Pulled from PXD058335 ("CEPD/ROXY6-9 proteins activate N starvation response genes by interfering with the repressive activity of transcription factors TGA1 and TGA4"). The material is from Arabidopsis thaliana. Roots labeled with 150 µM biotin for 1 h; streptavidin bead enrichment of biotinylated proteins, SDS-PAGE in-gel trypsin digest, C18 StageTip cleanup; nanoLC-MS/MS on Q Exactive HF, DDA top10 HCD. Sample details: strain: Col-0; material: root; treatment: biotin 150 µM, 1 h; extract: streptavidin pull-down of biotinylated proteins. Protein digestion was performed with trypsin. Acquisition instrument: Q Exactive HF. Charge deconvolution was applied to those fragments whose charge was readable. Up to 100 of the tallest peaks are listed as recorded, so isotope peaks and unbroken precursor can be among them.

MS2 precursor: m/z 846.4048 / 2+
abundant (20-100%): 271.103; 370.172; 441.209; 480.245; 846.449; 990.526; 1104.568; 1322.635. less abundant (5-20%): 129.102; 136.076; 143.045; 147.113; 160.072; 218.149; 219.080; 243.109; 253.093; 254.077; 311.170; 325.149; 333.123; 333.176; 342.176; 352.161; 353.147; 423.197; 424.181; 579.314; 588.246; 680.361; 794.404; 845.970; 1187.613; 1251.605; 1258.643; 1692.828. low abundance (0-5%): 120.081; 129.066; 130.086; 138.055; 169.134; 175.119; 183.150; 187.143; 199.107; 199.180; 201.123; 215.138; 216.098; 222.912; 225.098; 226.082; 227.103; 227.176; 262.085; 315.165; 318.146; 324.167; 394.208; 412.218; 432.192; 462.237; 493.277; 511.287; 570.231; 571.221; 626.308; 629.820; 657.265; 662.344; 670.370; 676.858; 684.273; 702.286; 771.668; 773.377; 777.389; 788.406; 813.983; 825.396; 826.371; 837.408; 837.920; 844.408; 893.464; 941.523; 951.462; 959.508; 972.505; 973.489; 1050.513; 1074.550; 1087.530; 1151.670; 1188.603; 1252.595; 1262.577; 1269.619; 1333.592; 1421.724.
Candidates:
#1 (+27.99)-NQVAM(+15.99)NPVNTVFDAK - moderate
Measured neutral mass: 1690.795 Da
Interpreted peaks: 271.10: b2, 990.53: y9, 370.17: b3, 441.21: b4, 1104.57: y10, 1322.64: y12, 480.25: y4, 253.09: b2-18, 1258.64: y12-64, 218.15: y2, 794.40: y7, 1251.61: y11, 333.18: y3, 254.08: b2-17, 680.36: y6, 147.11: y1, 243.11: a2, 333.12: int(AM(+15.99)N), 579.31: y5, 352.16: b3-18, 129.10: y1-18, 342.18: a3, 588.25: b5, 423.20: b4-18, 353.15: b3-17, 311.17: int(NPV), 424.18: b4-17, 1187.61: y11-64, 219.08: int(AM(+15.99)), 143.05: b1, 216.10: int(NT), 262.09: int(M(+15.99)N), 893.46: y8, 201.12: y2-17, 130.09: y1-17, 315.17: y3-18, 120.08: imm. F, 412.22: int(PVNT), 973.49: y9-17, 432.19: int(VAM(+15.99)N), 462.24: y4-18, 318.15: int(VAM(+15.99)), 626.31: y11^2+, 837.41: precursor-18^2+, 702.29: b6, 684.27: b6-18, 972.51: y9-18, 570.23: b5-18, 511.29: int(PVNTV), 662.34: y6-18, 571.22: b5-17